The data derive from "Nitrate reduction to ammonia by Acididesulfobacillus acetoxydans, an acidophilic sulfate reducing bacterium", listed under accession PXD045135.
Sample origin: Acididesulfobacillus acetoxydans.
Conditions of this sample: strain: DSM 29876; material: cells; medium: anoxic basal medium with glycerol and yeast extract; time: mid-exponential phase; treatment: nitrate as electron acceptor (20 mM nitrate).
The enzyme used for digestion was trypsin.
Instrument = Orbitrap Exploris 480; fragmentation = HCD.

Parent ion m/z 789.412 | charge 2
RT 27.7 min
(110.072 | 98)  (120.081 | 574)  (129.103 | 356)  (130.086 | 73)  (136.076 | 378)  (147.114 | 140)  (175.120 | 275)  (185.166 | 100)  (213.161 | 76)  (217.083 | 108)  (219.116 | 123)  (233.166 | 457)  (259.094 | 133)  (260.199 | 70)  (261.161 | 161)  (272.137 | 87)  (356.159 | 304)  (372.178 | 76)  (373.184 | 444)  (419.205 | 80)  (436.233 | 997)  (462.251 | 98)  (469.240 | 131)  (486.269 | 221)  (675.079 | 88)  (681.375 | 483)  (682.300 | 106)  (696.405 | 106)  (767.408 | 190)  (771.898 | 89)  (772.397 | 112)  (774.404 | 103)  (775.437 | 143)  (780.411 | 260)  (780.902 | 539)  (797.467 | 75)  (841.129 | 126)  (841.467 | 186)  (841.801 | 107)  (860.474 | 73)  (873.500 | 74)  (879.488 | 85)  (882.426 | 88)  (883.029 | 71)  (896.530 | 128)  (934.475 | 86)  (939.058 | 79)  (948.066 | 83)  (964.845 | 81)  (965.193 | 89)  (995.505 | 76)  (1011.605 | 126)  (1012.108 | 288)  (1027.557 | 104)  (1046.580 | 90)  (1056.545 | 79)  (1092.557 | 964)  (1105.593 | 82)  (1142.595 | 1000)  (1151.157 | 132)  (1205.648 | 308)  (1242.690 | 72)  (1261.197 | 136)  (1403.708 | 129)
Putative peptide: SERIPLTVMDFNR
Assignment confidence: 99%
Alternative assignments: n/a
Modifications: none | Molecular formula: C68H112N20O21S | Calculated monoisotopic mass: 1576.8032 Da | Bonds covered: 10 of 12 | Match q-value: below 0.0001 | Protein's organism: Acididesulfobacillus acetoxydans | Measured neutral mass: 1576.809 Da | Order taken from the database: S1-E2, F11-N12
What each peak is:
ion	m/z
b10	1142.595
y3	436.233
y9	1092.557
imm(F)	120.081
parent-NH3 2+	780.902
y11 2+	681.375
b3	373.184
y10	1205.648
b3-NH3	356.159
y1	175.120
parent-H2O 2+	780.411
b4	486.269
b4-NH3	469.240
b12	1403.708
b8	896.530
b2	217.083
b6	696.405
y5	682.300
b9	1027.557
y7	882.426
y2-NH3	272.137
b8-NH3	879.488
y3-NH3	419.205
y8	995.505
b7	797.467